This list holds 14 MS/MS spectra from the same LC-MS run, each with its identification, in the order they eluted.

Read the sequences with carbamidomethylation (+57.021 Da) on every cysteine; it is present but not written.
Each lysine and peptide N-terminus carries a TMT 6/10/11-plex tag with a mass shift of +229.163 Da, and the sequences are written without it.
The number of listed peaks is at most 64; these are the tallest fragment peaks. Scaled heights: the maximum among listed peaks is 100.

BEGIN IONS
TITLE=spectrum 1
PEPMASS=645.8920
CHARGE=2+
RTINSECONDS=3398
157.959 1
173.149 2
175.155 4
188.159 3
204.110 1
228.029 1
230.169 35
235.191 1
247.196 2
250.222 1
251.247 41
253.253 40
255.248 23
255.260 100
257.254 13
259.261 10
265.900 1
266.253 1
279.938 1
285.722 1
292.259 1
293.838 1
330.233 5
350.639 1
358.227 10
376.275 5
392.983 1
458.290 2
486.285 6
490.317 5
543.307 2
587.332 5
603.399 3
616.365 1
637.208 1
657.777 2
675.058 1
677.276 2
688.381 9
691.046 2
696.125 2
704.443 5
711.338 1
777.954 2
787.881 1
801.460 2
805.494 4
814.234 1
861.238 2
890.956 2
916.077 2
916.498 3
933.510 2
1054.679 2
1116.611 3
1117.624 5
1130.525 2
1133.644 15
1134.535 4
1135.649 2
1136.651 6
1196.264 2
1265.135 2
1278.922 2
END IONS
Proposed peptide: QQTTLNK, 0.90
Molecular formula: C50[13C]8H101N13[15N]2O17
Precursor neutral mass: 1289.769 Da
Order not fixed by the main ion series: none
Fragment ions: 230.17 = intact tag | 330.23 = a1 | 358.23 = b1 | 376.28 = y1 | 458.29 = a2 | 486.29 = b2 | 490.32 = y2 | 587.33 = b3 | 603.40 = y3 | 688.38 = b4 | 704.44 = y4 | 801.46 = b5 | 805.49 = y5

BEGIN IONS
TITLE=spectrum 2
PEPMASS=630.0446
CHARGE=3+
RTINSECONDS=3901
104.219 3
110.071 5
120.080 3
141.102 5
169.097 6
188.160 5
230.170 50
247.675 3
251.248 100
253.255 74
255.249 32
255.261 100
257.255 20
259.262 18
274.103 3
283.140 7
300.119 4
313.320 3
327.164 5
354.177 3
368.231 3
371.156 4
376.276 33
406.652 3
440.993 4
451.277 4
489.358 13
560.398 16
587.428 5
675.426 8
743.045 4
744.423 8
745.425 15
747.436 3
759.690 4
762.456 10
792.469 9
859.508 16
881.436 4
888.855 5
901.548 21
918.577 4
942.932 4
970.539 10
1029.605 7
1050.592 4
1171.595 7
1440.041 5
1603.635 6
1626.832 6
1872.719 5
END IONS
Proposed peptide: KQADQPSDAIK, 0.99
Molecular formula: C74[13C]12H145N18[15N]3O25
Precursor neutral mass: 1887.112 Da
Order not fixed by the main ion series: Q2-D4
Fragment ions: 230.17 = intact tag | 274.10 = int. SDA | 300.12 = int. PSD | 371.16 = int. PSDA | 376.28 = y1 | 451.28 = b4^2 | 489.36 = y2 | 560.40 = y3 | 587.43 = b1 | 675.43 = y4 | 745.43 = y5-NH3 | 762.46 = y5 | 859.51 = y6 | 901.55 = b4 | 970.54 = y7-NH3 | 1029.61 = b5

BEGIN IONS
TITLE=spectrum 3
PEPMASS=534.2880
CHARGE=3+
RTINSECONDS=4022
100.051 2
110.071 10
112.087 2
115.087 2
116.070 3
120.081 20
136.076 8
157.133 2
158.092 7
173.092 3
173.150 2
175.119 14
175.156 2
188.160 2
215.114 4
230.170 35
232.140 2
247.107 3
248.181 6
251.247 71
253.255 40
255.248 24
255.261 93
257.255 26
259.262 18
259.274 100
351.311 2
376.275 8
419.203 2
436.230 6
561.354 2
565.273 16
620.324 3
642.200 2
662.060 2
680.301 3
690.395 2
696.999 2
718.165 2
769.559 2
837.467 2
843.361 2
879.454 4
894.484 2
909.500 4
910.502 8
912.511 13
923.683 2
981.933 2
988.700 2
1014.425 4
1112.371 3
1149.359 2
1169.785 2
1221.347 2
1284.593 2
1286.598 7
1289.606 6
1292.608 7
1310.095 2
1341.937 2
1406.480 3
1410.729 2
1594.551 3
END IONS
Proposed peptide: KGNYDEGFGR, 0.90
Molecular formula: C65[13C]8H111N17[15N]2O21
Precursor neutral mass: 1599.842 Da
Order not fixed by the main ion series: G2-N3, G7-F8
Fragment ions: 112.09 = imm(R-NH3) | 120.08 = imm(F) | 136.08 = imm(Y) | 158.09 = y1-NH3 | 175.12 = y1 | 215.11 = y2-NH3 | 230.17 = intact tag | 232.14 = y2 | 419.20 = y4-NH3 | 436.23 = y4 | 565.27 = y5 | 680.30 = y6 | 843.36 = y7 | 1014.43 = y9

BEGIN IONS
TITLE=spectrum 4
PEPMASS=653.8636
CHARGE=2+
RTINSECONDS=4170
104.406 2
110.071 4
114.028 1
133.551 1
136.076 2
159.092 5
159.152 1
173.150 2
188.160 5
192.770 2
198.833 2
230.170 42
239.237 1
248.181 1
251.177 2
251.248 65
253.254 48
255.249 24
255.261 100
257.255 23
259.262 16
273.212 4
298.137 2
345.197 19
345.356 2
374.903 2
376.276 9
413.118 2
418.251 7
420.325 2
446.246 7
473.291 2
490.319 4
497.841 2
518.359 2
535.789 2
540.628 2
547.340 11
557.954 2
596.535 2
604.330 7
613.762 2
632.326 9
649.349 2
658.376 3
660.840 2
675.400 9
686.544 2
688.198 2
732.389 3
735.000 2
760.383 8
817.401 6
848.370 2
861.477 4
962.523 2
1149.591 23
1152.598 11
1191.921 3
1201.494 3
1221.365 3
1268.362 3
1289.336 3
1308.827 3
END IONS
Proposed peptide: DTWQGNK, 0.99
Molecular formula: C52[13C]8H93N13[15N]2O17
Precursor neutral mass: 1305.713 Da
Order not fixed by the main ion series: none
Fragment ions: 159.09 = imm(W) | 230.17 = intact tag | 345.20 = b1 | 376.28 = y1 | 418.25 = a2 | 446.25 = b2 | 473.29 = y2-NH3 | 490.32 = y2 | 547.34 = y3 | 604.33 = a3 | 632.33 = b3 | 658.38 = y4-NH3 | 675.40 = y4 | 732.39 = a4 | 760.38 = b4 | 817.40 = b5 | 861.48 = y5 | 962.52 = y6

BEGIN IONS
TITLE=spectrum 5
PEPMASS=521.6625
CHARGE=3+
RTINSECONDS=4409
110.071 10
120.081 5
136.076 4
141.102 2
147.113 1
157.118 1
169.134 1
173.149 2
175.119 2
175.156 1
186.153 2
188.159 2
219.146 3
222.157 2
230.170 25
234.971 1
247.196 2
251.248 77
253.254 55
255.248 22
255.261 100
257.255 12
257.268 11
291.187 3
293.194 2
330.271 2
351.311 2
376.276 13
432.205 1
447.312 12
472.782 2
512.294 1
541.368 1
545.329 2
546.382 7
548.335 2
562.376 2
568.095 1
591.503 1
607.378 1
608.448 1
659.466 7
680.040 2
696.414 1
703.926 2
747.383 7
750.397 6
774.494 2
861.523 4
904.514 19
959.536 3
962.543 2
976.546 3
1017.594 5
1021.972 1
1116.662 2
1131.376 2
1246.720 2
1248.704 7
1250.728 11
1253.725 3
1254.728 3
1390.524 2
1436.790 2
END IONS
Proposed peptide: KDSDLVAK, 0.99
Molecular formula: C61[13C]12H126N13[15N]3O20
Precursor neutral mass: 1561.966 Da
Order not fixed by the main ion series: none
Fragment ions: 230.17 = intact tag | 376.28 = y1 | 447.31 = y2 | 546.38 = y3 | 659.47 = y4 | 774.49 = y5 | 861.52 = y6 | 904.51 = b4 | 959.54 = y7-NH3 | 976.55 = y7 | 1017.59 = b5 | 1116.66 = b6

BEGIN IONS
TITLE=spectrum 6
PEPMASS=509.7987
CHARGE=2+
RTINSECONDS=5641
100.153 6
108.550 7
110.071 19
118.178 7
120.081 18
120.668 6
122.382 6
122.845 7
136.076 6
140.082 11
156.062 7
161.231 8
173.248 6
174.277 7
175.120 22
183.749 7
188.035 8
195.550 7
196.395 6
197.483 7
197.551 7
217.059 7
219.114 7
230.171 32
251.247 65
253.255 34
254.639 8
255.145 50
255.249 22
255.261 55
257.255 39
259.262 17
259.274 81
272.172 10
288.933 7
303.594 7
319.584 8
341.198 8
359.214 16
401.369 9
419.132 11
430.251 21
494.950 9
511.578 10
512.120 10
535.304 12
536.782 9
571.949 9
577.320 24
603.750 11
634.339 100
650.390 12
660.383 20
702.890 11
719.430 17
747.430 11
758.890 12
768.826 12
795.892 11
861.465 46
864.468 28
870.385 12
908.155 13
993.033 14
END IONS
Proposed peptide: EAFGLPR, 0.98
Molecular formula: C44[13C]4H76N11[15N]O12
Precursor neutral mass: 1017.583 Da
Order not fixed by the main ion series: none
Fragment ions: 120.08 = imm(F) | 175.12 = y1 | 230.17 = intact tag | 255.15 = y2-NH3 | 272.17 = y2 | 359.21 = b1 | 430.25 = b2 | 577.32 = b3 | 634.34 = b4 | 660.38 = y6 | 719.43 = a5 | 747.43 = b5

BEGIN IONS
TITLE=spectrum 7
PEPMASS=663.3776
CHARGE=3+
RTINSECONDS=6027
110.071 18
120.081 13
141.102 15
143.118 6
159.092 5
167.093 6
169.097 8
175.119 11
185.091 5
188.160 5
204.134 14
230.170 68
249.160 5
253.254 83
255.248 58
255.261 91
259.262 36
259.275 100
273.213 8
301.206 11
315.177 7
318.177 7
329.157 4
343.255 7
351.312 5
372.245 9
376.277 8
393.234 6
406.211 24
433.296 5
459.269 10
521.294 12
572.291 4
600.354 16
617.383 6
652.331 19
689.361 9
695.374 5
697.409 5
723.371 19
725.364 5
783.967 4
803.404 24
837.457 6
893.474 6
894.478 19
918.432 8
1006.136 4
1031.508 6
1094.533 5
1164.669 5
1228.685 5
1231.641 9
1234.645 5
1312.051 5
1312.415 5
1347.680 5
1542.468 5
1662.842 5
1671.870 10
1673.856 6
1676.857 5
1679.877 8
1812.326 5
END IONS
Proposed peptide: AALDKLDNTEINGR, 0.90
Molecular formula: C79[13C]8H148N22[15N]2O28
Precursor neutral mass: 1987.111 Da
Order not fixed by the main ion series: L3-D4, T9-E10, I11-G13
Fragment ions: 175.12 = y1 | 230.17 = intact tag | 273.21 = a1 | 301.21 = b1 | 329.16 = y3-NH3 | 372.25 = b2 | 459.27 = y4 | 600.35 = b4 | 689.36 = y6 | 803.40 = y7 | 918.43 = y8 | 1031.51 = y9

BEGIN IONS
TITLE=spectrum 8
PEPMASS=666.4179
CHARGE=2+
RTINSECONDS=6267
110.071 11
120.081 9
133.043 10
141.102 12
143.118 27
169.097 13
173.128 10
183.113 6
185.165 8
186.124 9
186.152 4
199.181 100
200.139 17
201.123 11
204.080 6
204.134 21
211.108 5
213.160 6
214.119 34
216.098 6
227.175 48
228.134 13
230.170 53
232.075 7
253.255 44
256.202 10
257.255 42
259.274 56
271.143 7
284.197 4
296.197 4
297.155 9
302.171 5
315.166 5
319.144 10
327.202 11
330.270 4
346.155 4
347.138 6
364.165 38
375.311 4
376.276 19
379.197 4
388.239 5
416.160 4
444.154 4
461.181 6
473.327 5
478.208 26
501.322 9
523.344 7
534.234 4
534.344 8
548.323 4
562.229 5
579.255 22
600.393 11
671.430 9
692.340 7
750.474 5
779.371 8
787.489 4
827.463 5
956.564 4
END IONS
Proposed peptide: GTIVALGDK, 0.90
Molecular formula: C54[13C]8H108N12[15N]2O17
Precursor neutral mass: 1330.821 Da
Order not fixed by the main ion series: G1-T2, G7-D8
Fragment ions: 230.17 = intact tag | 376.28 = y1 | 388.24 = b2 | 473.33 = a3 | 501.32 = b3 | 548.32 = y3 | 600.39 = b4 | 671.43 = b5 | 956.56 = b8

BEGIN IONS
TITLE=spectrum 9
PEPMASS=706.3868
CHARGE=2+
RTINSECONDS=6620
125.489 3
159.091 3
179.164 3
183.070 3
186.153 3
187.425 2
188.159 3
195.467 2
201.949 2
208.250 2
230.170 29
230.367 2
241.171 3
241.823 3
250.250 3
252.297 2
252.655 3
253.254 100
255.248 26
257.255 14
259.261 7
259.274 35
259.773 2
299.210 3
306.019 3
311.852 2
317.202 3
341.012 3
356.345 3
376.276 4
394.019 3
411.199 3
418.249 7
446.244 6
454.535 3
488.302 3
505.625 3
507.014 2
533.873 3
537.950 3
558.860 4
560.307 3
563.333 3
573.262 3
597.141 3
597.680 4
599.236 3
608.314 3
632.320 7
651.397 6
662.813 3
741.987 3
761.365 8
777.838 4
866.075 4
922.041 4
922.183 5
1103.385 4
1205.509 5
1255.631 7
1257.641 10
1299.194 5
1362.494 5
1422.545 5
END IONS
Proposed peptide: SEWEQFK, 0.90
Molecular formula: C60[13C]8H100N12[15N]2O18
Precursor neutral mass: 1410.759 Da
Order not fixed by the main ion series: Q5-F6
Fragment ions: 159.09 = imm(W) | 230.17 = intact tag | 317.20 = b1 | 376.28 = y1 | 418.25 = a2 | 446.24 = b2 | 632.32 = b3 | 651.40 = y3 | 761.37 = b4

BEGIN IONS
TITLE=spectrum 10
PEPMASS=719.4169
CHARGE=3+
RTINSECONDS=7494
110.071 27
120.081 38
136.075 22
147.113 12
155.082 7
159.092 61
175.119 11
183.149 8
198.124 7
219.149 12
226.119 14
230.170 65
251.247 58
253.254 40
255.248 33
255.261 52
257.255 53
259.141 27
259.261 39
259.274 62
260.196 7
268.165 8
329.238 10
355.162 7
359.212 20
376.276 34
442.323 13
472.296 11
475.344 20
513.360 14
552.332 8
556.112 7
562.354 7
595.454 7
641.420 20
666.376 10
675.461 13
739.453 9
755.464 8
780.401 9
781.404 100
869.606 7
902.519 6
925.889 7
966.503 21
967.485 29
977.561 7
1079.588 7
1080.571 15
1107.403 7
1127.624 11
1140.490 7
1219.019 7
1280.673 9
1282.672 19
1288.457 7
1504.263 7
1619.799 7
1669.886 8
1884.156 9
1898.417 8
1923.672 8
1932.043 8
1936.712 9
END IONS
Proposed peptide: VLAQNSGLDPQESIVK, 0.90
Molecular formula: C89[13C]8H164N22[15N]2O30
Precursor neutral mass: 2155.229 Da
Order not fixed by the main ion series: S6-D9, P10-E12, S13-I14
Fragment ions: 230.17 = intact tag | 329.24 = b1 | 376.28 = y1 | 442.32 = b2 | 475.34 = y2 | 513.36 = b3 | 641.42 = b4 | 675.46 = y4 | 755.46 = b5 | 1127.62 = b9
Probably co-isolated: ELPGLYPYTR/2 at m/z 719.40, with 175.12 = y1 | 472.30 = b2 | 739.45 = b5 | 902.52 = b6 | 966.50 = y8 | 1079.59 = y9

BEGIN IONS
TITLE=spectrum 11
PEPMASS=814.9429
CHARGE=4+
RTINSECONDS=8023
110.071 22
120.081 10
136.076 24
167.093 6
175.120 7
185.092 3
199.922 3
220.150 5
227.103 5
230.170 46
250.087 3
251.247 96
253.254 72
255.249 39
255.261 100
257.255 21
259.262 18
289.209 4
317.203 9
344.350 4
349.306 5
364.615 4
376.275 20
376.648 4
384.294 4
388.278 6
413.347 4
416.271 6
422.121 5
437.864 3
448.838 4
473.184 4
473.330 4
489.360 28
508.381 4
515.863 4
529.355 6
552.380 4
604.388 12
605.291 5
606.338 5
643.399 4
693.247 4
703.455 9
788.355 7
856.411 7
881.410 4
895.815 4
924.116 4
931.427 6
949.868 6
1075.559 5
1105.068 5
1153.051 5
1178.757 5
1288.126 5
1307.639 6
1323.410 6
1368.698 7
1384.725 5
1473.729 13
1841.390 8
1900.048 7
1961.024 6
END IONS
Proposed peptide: SVLNEYDKDNRVPEICYVDLK, 0.90
Molecular formula: C136[13C]12H237N32[15N]3O44S
Precursor neutral mass: 3255.742 Da
Order not fixed by the main ion series: E5-Y17
Fragment ions: 136.08 = imm(Y) | 230.17 = intact tag | 289.21 = a1 | 317.20 = b1 | 376.28 = y1 | 388.28 = a2 | 416.27 = b2 | 489.36 = y2 | 529.36 = b3 | 604.39 = y3 | 643.40 = b4 | 703.46 = y4

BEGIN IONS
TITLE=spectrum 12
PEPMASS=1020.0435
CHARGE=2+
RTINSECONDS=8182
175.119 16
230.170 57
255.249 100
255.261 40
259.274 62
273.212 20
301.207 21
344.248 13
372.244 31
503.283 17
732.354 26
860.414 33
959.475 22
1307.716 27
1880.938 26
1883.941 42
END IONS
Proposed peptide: AAMNDQVLQVTSLTYR, 0.90
Molecular formula: C85[13C]4H148N23[15N]O28S
Precursor neutral mass: 2038.072 Da
Order not fixed by the main ion series: N4-D5, L8-Y15
Fragment ions: 175.12 = y1 | 230.17 = intact tag | 273.21 = a1 | 301.21 = b1 | 344.25 = a2 | 372.24 = b2 | 503.28 = b3 | 732.35 = b5 | 860.41 = b6 | 959.48 = b7 | 1307.72 = y11

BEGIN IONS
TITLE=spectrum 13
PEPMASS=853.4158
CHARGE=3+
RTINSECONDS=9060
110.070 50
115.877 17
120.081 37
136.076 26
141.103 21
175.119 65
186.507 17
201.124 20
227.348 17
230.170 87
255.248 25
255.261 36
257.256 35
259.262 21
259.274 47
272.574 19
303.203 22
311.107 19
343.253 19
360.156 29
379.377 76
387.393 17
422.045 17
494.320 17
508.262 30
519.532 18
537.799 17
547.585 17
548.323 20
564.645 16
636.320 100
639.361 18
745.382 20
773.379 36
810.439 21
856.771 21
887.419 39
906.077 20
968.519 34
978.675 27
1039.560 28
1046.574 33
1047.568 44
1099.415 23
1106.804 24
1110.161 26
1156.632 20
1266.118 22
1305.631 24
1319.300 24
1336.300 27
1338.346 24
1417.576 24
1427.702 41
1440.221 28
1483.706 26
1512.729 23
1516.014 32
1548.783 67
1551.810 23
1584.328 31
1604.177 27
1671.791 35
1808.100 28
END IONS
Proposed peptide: YDQHNPFDICAASYVPIYR, 0.99
Molecular formula: C114[13C]4H169N28[15N]O33S
Precursor neutral mass: 2557.226 Da
Order not fixed by the main ion series: Y1-D2, P6-F7, D8-C10, A12-S13, Y14-V15, P16-Y18
Fragment ions: 110.07 = imm(H) | 120.08 = imm(F) | 136.08 = imm(Y) | 175.12 = y1 | 230.17 = intact tag | 360.16 = int. PFD | 508.26 = b2 | 548.32 = y4 | 636.32 = b3 | 745.38 = a4 | 773.38 = b4 | 810.44 = y6 | 887.42 = b5 | 968.52 = y8 | 1039.56 = y9 | 1427.70 = y12

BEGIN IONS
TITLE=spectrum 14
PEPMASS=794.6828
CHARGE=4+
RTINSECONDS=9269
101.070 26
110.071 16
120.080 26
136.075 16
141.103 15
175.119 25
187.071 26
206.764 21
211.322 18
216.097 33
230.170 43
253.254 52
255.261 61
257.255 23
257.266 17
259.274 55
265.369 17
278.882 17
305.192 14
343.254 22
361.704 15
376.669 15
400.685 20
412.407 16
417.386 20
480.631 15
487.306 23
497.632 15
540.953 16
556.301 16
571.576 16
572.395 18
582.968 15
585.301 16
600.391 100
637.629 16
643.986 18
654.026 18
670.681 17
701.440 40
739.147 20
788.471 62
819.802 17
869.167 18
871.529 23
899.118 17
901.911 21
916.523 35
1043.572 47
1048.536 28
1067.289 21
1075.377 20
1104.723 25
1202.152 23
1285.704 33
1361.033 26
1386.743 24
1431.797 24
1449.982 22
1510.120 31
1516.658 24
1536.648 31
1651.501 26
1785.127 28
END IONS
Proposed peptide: LSGITSQQIADGEIFTEIGDQNKPR, 0.90
Molecular formula: C132[13C]8H229N35[15N]2O46
Precursor neutral mass: 3174.702 Da
Order not fixed by the main ion series: S2-G3, Q8-F15, E17-I18, G19-D20, Q21-P24
Fragment ions: 101.07 = imm(Q) | 120.08 = imm(F) | 175.12 = y1 | 230.17 = intact tag | 343.25 = b1 | 487.31 = b3 | 572.40 = a4 | 600.39 = b4 | 701.44 = b5 | 788.47 = b6 | 871.53 = y5 | 916.52 = b7 | 1043.57 = y7 | 1285.70 = y9 | 1386.74 = y10

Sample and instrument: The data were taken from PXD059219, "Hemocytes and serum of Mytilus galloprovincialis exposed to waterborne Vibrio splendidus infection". The sample originates from Mytilus galloprovincialis. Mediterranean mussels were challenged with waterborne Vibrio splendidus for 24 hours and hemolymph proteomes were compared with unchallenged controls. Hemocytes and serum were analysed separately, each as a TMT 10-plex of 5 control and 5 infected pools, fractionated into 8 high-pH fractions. Experimental condition: run type: fraction series; material: hemocytes; tmt mix: 5 control and 5 Vibrio splendidus infected pools; fraction: high pH fraction 5. Proteins were proteolysed with trypsin. MS instrument: LTQ Orbitrap Elite.